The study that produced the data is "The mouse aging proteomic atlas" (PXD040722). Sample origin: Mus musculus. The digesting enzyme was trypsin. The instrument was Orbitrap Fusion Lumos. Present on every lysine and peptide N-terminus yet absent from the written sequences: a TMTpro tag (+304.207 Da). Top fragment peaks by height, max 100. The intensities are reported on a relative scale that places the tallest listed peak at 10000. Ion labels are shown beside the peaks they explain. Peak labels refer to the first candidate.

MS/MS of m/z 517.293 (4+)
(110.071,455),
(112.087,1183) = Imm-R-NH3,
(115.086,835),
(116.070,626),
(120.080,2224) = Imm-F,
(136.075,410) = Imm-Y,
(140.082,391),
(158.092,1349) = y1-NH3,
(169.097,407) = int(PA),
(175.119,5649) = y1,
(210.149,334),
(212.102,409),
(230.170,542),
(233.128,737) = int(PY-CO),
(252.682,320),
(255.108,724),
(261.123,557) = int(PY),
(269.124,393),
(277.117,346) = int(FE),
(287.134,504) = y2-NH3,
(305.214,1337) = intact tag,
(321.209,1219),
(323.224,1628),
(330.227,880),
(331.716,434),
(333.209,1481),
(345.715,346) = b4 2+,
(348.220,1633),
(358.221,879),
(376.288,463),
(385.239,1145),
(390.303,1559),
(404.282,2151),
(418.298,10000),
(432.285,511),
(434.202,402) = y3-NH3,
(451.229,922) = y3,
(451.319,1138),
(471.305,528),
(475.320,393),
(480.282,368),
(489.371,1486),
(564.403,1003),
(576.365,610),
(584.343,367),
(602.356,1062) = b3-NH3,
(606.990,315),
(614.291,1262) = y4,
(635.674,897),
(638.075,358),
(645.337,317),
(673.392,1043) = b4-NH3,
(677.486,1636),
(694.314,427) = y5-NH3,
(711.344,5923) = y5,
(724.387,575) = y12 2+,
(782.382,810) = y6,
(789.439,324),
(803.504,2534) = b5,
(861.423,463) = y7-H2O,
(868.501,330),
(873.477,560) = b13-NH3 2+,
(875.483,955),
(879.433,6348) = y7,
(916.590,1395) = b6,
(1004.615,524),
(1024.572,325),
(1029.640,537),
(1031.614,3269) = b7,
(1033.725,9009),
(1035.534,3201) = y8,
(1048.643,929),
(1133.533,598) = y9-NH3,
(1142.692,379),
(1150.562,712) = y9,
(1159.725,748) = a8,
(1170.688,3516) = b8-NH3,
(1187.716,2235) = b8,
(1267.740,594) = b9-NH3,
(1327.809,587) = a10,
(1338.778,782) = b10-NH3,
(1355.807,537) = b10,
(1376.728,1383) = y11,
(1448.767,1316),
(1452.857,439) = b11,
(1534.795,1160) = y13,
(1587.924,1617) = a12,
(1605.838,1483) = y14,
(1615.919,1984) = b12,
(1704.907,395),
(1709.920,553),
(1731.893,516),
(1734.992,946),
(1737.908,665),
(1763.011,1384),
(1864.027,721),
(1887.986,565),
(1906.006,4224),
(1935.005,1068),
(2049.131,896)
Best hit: RASALIDRPAPYFER
Probability correct: 99%
Formula: C87[13C]7H149N25[15N]2O25 | Explained intensity: 49%